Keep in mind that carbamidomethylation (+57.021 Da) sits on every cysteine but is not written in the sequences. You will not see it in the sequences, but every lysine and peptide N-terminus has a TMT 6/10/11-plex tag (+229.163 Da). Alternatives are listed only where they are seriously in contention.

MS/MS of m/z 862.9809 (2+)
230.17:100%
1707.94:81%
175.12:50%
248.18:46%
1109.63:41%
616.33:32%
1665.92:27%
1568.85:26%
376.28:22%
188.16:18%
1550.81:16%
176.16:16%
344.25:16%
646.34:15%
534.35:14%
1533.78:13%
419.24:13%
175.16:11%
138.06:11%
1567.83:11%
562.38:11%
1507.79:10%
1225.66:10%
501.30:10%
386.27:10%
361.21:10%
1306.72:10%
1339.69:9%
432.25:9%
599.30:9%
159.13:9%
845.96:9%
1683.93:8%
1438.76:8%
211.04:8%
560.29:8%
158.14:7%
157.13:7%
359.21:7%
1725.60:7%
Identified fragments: y1 +R = 175.12; y3 +MI = 419.24; y7 = 1109.63; y9 +DN(deam) = 1339.69; b1 +R = 386.27; b2 +D = 501.30; b3 +N(deam) = 616.33; b7 = 1306.72; b3-NH3 = 599.30; tag ion = 230.17
Proposed peptide: RDN(deam)GKFEMIR
Posterior probability: 0.99
Other possibilities: none
Chemical formula: C69[13C]8H127N19[15N]2O21S
Monoisotopic mass: 1723.9445 Da
Precursor mass error: +1.6 ppm
Share of listed intensity explained: 38%
Cleavages seen: 5 of 9
Neutral mass: 1723.947 Da
Stretches of unproven order: G4-E7, M8-I9

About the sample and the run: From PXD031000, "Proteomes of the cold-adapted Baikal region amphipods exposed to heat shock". Recorded for this sample: organism: Eulimnogammarus verrucosus; material: whole body; mixed conditions: heat shock (24.6 °C, 24 h), control 6 °C before and after exposition, pooled reference. Protein cleavage by trypsin. The instrument was Q Exactive. Fragment m/z values are singly charged equivalents where a charge could be assigned, and as recorded otherwise.